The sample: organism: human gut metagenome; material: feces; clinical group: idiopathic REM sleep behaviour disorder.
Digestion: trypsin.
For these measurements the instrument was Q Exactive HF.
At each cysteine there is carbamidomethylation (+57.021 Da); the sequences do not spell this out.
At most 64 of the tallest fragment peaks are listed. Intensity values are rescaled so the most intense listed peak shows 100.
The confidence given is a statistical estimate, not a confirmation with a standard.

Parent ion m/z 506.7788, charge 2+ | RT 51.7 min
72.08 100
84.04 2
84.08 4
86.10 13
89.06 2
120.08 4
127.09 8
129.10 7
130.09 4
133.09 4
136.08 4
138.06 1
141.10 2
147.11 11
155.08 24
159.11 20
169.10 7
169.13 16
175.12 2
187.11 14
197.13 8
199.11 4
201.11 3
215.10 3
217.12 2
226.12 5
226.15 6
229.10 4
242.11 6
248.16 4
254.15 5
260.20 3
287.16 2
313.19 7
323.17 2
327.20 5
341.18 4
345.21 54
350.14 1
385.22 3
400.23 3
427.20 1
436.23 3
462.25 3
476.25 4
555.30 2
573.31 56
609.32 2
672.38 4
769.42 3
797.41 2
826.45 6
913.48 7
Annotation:
72.08,immonium V
84.08,immonium K-NH3
127.09,int. GP-CO
129.10,y1-H2O
130.09,y1-NH3
147.11,y1
155.08,int. GP
159.11,a2
169.10,b2-H2O
169.13,int. PV-CO
187.11,b2
197.13,int. PV
199.11,int. PT
201.11,int. PM-CO
226.12,b3-H2O
229.10,int. PM
242.11,int. SGP
248.16,y2
254.15,int. GPV
287.16,y5^2
313.19,a4
323.17,b4-H2O
327.20,y3-H2O
341.18,b4
345.21,y3
385.22,y7^2
427.20,int. PMPT
476.25,y4
555.30,y5-H2O
573.31,y5
672.38,y6
769.42,y7
826.45,y8
913.48,y9
Candidates:
1. VSGPVPMPTK - 0.99
Intensity explained: 87%; Bond coverage: 9 of 9; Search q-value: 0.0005; Measured neutral mass: 1011.543 Da; Order taken from the database: none